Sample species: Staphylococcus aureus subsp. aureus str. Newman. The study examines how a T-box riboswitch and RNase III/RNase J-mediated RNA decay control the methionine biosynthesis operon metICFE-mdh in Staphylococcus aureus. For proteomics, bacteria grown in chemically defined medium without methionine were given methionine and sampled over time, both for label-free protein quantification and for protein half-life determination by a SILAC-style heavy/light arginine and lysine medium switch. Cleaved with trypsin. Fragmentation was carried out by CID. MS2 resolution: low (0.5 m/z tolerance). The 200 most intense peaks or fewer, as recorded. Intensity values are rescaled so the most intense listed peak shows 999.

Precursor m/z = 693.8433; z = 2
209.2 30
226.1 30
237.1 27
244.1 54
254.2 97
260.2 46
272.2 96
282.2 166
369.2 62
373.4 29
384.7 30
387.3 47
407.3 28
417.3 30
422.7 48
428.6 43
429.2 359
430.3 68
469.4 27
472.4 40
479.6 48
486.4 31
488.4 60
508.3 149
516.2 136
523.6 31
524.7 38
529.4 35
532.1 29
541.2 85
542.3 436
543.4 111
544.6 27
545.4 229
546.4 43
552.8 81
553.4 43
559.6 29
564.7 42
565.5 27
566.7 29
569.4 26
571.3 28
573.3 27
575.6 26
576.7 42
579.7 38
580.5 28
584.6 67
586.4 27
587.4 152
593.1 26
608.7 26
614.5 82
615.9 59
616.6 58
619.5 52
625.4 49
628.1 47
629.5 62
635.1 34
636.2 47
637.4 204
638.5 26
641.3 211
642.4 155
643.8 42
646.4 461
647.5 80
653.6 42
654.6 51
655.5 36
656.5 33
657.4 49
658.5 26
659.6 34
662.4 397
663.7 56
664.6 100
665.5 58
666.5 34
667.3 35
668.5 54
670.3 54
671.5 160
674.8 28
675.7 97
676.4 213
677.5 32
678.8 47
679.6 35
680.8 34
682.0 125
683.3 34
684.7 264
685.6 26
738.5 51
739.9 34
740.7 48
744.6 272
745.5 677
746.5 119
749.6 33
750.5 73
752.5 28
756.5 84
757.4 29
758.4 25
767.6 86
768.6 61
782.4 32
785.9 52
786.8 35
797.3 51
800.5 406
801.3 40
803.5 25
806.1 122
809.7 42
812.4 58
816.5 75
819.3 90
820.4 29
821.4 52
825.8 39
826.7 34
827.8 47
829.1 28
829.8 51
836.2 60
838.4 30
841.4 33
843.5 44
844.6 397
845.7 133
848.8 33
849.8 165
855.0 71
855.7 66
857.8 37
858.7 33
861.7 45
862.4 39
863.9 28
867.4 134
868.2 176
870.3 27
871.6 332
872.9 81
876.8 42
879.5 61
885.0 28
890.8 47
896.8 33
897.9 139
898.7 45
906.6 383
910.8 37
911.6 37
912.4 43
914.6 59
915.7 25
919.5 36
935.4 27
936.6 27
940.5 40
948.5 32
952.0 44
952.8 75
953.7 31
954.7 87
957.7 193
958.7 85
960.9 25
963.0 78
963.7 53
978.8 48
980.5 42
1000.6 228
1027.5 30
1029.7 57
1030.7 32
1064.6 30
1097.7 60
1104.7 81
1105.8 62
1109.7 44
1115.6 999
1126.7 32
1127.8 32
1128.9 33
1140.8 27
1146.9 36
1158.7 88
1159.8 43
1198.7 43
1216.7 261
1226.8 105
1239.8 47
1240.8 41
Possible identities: {"[Carbamidomethyl]-ITDEAYETFLK": "fairly high"}
PTMs: carbamidomethylation on the N-terminus
Explained intensity: 20%
Bonds covered: 9 of 10
Source protein: 5-methyltetrahydropteroyltriglutamate--homocysteine methyltransferase (metE, A6QE38)
Location: 441-451
Taxon: Staphylococcus aureus
Neutral mass: 1385.672 Da
Residues the ladder does not order: L10-K11
Explained peaks: 254.2: b2-H2O, 260.2: y2, 272.2: b2, 369.2: b3-H2O, 387.3: b3, 407.3: y3, 508.3: y4, 516.2: b4, 569.4: b5-H2O, 587.4: b5, 637.4: y5, 638.5: y5 isotope, 800.5: y6, 871.6: y7, 879.5: b7, 980.5: b8, 1000.6: y8, 1115.6: y9, 1216.7: y10